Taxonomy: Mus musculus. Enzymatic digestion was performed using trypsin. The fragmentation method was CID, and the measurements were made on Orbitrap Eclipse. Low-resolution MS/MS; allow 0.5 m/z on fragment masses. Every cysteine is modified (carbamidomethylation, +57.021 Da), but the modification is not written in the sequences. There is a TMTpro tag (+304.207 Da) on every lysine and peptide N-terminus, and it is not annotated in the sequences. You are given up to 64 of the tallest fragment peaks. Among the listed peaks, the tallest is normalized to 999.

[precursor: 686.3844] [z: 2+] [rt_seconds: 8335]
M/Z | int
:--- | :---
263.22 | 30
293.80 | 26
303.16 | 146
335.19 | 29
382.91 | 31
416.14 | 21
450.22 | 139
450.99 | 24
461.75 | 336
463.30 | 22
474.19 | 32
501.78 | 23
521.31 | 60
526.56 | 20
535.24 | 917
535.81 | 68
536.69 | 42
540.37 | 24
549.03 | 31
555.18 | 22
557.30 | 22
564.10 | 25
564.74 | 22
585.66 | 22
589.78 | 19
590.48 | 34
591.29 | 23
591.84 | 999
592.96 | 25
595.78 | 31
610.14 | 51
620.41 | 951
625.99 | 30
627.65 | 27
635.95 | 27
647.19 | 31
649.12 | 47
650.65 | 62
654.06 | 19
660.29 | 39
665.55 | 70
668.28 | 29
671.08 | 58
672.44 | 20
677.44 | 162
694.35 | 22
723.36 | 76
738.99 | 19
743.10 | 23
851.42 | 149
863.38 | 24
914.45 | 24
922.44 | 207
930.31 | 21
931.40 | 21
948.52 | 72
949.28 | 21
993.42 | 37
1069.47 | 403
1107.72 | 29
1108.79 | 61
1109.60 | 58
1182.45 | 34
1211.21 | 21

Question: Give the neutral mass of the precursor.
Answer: By the relation M = (m/z − 1.00728) × 2, M is 1370.754 Da.

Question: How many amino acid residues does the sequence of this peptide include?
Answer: It has 10 residues.

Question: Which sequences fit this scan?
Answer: {"SAFLQAFLGN": 0.99}

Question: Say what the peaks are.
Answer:
  303.16 y(3)
  450.22 y(4)
  463.30 b(2)
  521.31 y(5)
  610.14 b(3)
  649.12 y(6)
  677.44 precursor-H2O(2+)
  723.36 b(4)
  851.42 b(5)
  922.44 b(6)
  1069.47 b(7)